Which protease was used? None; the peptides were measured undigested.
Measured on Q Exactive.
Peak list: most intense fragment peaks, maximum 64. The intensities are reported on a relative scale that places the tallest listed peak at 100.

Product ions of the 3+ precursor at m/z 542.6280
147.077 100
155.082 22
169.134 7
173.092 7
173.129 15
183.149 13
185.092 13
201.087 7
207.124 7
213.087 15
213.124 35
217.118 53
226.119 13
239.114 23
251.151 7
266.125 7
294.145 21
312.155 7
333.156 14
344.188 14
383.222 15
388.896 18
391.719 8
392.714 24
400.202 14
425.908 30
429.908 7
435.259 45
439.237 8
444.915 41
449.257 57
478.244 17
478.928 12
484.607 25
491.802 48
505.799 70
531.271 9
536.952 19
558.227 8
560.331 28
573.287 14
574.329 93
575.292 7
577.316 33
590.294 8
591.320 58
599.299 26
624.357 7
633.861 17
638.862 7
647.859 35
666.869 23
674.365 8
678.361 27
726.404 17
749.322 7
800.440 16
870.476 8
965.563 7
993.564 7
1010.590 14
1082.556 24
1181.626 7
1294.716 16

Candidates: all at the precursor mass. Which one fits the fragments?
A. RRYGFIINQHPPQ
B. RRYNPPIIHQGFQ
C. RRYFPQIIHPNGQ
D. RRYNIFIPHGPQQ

B
Matched ions (b and y): 2 for A, 9 for B, 1 for C and 1 for D.

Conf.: 0.99
Marked peaks: y1 (147.08), y2 (294.15), y3-H2O (333.16), b5^2 (344.19), b6^2 (392.71), b7^2 (449.26), b8^2 (505.80), int RYNP (531.27), prec-NH3^3 (536.95), b4-NH3 (573.29), b9^2 (574.33), b11^2 (666.87), b8-NH3 (993.56), b8 (1010.59)